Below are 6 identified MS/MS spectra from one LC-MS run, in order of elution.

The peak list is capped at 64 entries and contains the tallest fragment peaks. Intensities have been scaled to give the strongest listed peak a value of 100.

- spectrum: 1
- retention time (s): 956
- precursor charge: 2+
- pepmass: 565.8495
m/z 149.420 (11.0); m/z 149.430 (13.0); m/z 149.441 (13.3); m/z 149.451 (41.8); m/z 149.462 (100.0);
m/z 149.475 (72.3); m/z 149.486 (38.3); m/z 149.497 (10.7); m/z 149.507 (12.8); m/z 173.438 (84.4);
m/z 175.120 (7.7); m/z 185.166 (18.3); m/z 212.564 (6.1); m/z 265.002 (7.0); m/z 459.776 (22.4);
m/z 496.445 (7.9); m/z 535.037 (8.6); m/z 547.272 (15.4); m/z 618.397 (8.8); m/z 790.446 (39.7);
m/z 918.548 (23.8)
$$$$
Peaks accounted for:
790.446 y7
918.548 y8
459.776 y8++
185.166 a2
618.397 y5
175.120 y1
Sequences that fit:
* VIKGDTTLKR (0.90)
PTMs: none

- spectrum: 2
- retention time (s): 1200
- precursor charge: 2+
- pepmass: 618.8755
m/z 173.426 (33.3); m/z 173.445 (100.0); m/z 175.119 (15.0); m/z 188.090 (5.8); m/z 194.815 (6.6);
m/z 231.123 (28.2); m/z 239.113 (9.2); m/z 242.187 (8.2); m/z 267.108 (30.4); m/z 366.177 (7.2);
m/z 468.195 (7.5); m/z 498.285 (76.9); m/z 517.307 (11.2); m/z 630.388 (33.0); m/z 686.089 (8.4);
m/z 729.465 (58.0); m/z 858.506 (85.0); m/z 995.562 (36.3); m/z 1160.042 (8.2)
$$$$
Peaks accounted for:
858.506 y8
498.285 y9++
729.465 y7
995.562 y9
630.388 y6
267.108 internal-HE
175.119 y1
517.307 y5
239.113 internal-HE-CO
242.187 b2
366.177 internal-HEV
Sequences that fit:
* LKHEVLTAVAR (0.99)
PTMs: none

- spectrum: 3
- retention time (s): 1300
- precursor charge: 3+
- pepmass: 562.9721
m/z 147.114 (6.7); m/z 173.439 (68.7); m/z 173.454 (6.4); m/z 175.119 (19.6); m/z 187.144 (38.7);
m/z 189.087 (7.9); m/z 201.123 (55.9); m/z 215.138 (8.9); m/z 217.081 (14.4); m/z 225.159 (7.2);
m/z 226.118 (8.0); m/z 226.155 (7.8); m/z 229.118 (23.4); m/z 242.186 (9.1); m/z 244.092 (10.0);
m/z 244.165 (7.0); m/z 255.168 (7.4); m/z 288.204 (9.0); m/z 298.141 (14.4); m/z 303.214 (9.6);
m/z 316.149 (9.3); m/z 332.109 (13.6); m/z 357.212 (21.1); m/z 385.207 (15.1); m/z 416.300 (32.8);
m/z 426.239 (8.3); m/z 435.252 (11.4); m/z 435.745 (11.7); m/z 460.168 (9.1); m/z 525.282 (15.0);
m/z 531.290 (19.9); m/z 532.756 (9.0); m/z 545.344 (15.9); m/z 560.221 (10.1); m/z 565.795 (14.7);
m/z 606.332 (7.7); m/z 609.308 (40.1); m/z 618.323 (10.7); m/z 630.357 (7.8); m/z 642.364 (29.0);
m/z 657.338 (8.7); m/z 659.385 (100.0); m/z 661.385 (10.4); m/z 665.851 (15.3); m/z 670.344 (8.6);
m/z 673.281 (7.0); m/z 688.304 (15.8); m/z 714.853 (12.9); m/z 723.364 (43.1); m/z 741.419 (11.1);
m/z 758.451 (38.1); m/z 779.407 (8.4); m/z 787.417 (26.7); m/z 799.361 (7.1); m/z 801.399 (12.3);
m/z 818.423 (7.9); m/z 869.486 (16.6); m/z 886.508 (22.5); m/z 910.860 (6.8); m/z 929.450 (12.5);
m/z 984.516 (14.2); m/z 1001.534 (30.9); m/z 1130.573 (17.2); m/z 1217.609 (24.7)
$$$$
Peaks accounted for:
659.385 y5
201.123 internal-LS
723.364 y12++
609.308 y10++
758.451 y6
416.300 y3
1001.534 y8
642.364 y5-NH3
787.417 y13++
1217.609 y10
229.118 internal-DL
886.508 y7
357.212 b3
1130.573 y9
869.486 y7-NH3
545.344 y4
665.851 y11++
565.795 y9++
217.081 internal-SE
298.141 internal-DLS-H2O
984.516 y8-NH3
332.109 internal-SED
714.853 y12-NH3++
929.450 b8
801.399 b7
435.252 y7-NH3++
741.419 y6-NH3
244.092 internal-DQ
303.214 y2
316.149 internal-DLS
460.168 internal-SEDQ
242.186 b2
657.338 y11-NH3++
189.087 internal-SE-CO
225.159 b2-NH3
147.114 y1
Sequences that fit:
* IKDLSEDQVNELRK (0.99)
PTMs: none

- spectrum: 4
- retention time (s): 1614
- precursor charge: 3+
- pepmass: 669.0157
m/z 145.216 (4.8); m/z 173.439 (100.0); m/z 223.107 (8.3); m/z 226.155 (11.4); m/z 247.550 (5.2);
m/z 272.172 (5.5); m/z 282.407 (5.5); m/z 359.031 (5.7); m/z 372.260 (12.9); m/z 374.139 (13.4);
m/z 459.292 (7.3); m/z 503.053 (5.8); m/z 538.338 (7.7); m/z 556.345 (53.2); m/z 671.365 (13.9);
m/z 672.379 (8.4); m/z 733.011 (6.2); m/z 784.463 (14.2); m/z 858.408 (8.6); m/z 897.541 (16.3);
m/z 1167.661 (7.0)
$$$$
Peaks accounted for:
556.345 y5
897.541 y8
784.463 y7
671.365 y6
374.139 internal-PM[Oxidation]E
372.260 y3
226.155 internal-PK
223.107 a2
538.338 y5-H2O
459.292 y4
1167.661 y12
Sequences that fit:
* YSPM[Oxidation]ETIGGGVIIDPSPKK (0.90)
PTMs: oxidation on M4

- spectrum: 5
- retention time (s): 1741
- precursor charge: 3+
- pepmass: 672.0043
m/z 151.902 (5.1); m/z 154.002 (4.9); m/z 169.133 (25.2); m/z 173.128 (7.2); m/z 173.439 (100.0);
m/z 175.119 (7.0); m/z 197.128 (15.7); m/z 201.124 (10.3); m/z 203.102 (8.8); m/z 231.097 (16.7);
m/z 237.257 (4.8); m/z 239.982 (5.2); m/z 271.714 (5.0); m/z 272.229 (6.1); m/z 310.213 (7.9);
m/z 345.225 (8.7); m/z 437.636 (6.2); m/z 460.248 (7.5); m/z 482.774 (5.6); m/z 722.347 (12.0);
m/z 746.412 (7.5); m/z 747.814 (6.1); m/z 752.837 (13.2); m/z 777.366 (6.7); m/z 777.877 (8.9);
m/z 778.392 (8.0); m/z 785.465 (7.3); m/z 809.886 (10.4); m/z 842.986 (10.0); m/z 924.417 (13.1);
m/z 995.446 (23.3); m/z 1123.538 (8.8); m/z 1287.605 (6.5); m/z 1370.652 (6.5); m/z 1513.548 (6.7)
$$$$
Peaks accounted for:
995.446 y9
752.837 y13++
924.417 y8
722.347 y6
201.124 b2
777.877 b14++
1123.538 y10
345.225 y3
310.213 internal-PVL
460.248 y4
173.128 a2
175.119 y1
Sequences that fit:
* LSPVLAM[Oxidation]YKASDFDDAVR (0.99)
PTMs: oxidation on M7

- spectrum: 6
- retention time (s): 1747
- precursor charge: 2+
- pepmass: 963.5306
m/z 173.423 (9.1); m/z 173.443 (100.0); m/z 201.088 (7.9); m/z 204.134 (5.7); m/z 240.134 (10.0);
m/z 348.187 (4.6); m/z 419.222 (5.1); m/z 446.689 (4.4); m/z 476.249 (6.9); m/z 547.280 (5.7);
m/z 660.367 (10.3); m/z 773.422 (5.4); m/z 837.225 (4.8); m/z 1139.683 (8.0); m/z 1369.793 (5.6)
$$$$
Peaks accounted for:
660.367 y8
1139.683 y13
201.088 b2
476.249 y6
547.280 y7
204.134 y2
1369.793 y15
419.222 y5
348.187 y4
Sequences that fit:
* EAVEKTEGPVLILAGAGSGK (0.90)
PTMs: none

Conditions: Biological source: Clostridioides difficile 630. Sample details: strain: 630; material: cell lysate; extract: RNA-bait pull-down eluate (streptavidin beads). The protease used was trypsin. MS/MS on Orbitrap Fusion, fragmentation by HCD.